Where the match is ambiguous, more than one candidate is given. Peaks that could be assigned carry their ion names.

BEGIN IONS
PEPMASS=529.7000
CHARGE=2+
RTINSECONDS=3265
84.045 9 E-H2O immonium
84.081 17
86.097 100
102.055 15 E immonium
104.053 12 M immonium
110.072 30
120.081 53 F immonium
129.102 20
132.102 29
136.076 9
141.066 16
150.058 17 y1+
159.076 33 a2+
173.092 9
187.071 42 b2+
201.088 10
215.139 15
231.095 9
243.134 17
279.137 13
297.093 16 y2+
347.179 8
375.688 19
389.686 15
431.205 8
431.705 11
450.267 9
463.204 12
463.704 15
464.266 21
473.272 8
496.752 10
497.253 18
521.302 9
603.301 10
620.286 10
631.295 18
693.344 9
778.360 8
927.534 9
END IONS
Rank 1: GEFDNAGAM[+15.9949]M, probable, 90%
PTMs: oxidation on M9; Chemical formula: C42H63N11O17S2; Theoretical neutral mass: 1057.3845 Da; Mass error: +0.9 ppm; Intensity explained: 27%; Bond coverage: 3 of 9; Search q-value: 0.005

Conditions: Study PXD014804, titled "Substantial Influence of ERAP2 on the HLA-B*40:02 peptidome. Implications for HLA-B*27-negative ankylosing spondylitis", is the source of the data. Origin (species): Homo sapiens. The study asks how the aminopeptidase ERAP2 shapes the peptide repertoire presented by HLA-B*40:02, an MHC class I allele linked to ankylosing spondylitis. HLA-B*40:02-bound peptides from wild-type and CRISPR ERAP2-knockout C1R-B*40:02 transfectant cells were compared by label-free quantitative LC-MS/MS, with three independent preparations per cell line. Conditions of this sample: strain: HMy2.C1R transfected with HLA-B*40:02; material: B lymphoblastoid cells; extract: HLA class I-bound peptides (W6/32 immunoaffinity, acid elution). Was there a digestion step? No, the peptides were measured without protease treatment. Peptides were fragmented with HCD and the spectra were recorded on Q Exactive.